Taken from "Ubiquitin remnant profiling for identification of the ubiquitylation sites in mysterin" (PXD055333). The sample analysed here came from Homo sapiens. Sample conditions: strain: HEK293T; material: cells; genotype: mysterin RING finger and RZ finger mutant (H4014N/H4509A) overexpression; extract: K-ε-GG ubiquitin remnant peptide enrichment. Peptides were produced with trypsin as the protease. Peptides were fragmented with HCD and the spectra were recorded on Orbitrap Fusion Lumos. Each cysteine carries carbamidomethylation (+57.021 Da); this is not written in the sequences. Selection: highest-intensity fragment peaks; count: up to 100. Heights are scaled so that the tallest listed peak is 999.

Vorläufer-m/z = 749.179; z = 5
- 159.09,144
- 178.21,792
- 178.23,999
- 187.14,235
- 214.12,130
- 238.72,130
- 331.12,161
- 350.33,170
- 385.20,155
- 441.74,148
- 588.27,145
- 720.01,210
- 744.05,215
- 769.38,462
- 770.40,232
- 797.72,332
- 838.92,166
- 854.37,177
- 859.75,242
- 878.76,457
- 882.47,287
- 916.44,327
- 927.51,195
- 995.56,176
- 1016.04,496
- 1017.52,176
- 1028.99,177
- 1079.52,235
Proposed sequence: K[+114.0429]VSPNELILGWYATGHDITEHSVLIHEYYSR
Conf.: good, 90%
Molecular formula: C170H253N45O51
Calculated monoisotopic mass: 3740.8587 Da
Share of listed intensity explained: 39%
Cleavages seen: 8 of 30
Species: Homo sapiens
Measured neutral mass: 3740.859 Da
Peak assignments: 159.09 = immonium W, 385.20 = b6^2, 441.74 = b7^2, 588.27 = y4, 769.38 = b6, 797.72 = y20^3, 854.37 = y6, 859.75 = y21^3, 878.76 = y22^3, 882.47 = b7, 916.44 = y23^3, 995.56 = b8